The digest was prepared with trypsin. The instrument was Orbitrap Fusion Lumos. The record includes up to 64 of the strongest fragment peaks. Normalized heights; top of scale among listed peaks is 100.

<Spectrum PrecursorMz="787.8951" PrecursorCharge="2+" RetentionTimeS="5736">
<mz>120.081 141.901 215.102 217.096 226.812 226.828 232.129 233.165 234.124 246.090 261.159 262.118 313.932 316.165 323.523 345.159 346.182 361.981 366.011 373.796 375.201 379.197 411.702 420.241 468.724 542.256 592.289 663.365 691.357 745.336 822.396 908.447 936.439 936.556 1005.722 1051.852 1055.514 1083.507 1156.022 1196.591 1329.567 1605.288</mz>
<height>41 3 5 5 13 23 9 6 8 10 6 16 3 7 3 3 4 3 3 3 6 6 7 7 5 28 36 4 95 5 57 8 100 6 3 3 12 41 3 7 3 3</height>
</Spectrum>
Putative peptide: [TMTpro]-DGDVMNFLFNV [0.99]
PTMs: a TMTpro tag on the N-terminus
Molecular formula: C65[13C]7H108N14[15N]2O21S
Bonds covered: 8 of 10
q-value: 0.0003
Observed mass: 1573.776 Da
Peaks accounted for:
mz,ion
120.081,Imm-F
215.102,y2-NH3
232.129,y2
233.165,int. FL-CO
234.124,int. NF-CO
246.090,int. MN
261.159,int. FL
262.118,int. NF
345.159,int. VMN
375.201,int. NFL
379.197,y3
420.241,b1
592.289,b3
663.365,a4
691.357,b4
822.396,b5
908.447,a6
936.439,b6
1055.514,a7
1083.507,b7
1196.591,b8